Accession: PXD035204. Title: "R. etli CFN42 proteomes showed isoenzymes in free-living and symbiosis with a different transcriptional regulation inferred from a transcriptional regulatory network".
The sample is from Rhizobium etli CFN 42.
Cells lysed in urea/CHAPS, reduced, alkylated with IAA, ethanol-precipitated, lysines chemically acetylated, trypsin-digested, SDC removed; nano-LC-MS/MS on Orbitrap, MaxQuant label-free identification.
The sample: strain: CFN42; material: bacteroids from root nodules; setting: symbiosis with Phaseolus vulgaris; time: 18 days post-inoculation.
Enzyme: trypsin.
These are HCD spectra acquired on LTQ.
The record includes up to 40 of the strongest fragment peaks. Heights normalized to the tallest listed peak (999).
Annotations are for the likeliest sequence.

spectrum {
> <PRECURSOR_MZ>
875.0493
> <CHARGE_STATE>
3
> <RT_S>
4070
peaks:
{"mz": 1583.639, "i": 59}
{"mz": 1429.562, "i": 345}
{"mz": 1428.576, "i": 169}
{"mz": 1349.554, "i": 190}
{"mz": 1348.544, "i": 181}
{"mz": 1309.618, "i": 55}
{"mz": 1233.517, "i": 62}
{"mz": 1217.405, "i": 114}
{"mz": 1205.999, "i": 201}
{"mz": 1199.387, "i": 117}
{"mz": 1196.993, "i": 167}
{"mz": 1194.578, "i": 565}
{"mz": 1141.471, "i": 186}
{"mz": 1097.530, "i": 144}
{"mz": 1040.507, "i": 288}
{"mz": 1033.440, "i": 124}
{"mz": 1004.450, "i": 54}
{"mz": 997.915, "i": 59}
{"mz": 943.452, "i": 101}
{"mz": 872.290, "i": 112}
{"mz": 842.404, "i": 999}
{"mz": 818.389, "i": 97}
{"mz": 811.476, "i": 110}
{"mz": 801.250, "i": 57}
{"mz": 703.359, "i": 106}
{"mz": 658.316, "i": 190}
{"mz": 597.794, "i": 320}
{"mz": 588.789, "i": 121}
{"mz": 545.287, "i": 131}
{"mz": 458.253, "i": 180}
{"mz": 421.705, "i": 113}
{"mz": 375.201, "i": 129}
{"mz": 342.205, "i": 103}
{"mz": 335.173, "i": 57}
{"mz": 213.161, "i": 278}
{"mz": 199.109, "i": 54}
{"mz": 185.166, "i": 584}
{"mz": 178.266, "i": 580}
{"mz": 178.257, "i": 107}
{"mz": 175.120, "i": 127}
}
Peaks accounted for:
  175.120 y1
  185.166 a2
  199.109 internal PT
  213.161 b2
  342.205 b3
  375.201 y3
  421.705 y8^2
  588.789 y12-18^2
  597.794 y12^2
  658.316 y6
  842.404 y8
  943.452 y9
  997.915 y19^2
  1033.440 y20^2
  1040.507 y10
  1097.530 y11
  1141.471 y22^2
  1194.578 y12
  1196.993 y23-18^2
  1205.999 y23^2
  1309.618 y13
  1429.562 b13
  1583.639 b15
Rank 1: VIESEAGDDHC(+57.02)TN(+0.98)PGPTPSPADAER (fairly confident)
Modified residues: carbamidomethylation on C11 and deamidation on N13
Bonds covered: 13 of 24
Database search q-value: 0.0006
Source protein: Cytochrome P450 monooxygenase protein (RHE_PD00251, Q8KLD8)
Location: 493-517
Species: Rhizobium etli
Residues the ladder does not order: V1-I2, S4-E5, G7-T12, P18-S19, P20-D22, A23-E24